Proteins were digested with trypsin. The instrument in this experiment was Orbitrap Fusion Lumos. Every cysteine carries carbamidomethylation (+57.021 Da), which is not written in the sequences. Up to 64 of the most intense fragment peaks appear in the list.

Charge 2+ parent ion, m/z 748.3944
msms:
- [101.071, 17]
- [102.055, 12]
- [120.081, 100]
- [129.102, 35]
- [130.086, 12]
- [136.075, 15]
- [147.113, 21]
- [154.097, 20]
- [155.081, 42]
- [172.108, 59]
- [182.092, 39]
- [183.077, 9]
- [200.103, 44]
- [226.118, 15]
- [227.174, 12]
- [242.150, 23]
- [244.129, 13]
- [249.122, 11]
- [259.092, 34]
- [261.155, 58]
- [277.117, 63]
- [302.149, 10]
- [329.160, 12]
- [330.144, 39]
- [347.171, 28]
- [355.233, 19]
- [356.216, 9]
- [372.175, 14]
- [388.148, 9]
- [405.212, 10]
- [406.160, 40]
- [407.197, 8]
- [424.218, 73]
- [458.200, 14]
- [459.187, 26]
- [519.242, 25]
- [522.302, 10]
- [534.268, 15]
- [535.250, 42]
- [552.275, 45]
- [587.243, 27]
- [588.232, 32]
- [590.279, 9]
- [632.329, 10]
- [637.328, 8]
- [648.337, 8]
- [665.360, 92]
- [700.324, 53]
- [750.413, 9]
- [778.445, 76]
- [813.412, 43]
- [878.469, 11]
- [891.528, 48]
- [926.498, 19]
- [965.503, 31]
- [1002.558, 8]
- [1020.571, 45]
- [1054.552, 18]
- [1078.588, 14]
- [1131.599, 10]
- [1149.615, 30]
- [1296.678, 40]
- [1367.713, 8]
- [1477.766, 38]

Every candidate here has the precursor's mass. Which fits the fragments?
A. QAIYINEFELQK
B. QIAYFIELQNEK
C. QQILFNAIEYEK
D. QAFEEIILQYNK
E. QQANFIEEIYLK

(D)
Matched b and y ions per candidate: 4 for A, 3 for B, 2 for C, 13 for D and 2 for E.

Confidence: near certain
Fragment assignments: 147.113: y1; 261.155: y2; 424.218: y3; 552.275: y4; 665.360: y5; 778.445: y6; 891.528: y7; 1020.571: y8; 1149.615: y9; 1296.678: y10; 1367.713: y11; 200.103: b2; 347.171: b3; 129.102: y1-18; 130.086: y1-17; 244.129: y2-17; 534.268: y4-18; 535.250: y4-17; 648.337: y5-17; 1002.558: y8-18; 1131.599: y9-18; 182.092: b2-18; 183.077: b2-17; 329.160: b3-18; 330.144: b3-17; 458.200: b4-18; 459.187: b4-17; 587.243: b5-18; 588.232: b5-17; 700.324: b6-18; 813.412: b7-18; 926.498: b8-18; 1054.552: b9-18; 101.071: a1; 172.108: a2; 227.174: int(II); 242.150: int(LQ); 249.122: int(FE-28); 259.092: int(EE); 277.117: int(FE); 355.233: int(ILQ); 356.216: int(EII); 372.175: int(EEI); 388.148: int(FEE-18); 405.212: int(LQY); 406.160: int(FEE); 519.242: int(FEEI); 102.055: immonium E; 120.081: immonium F; 136.075: immonium Y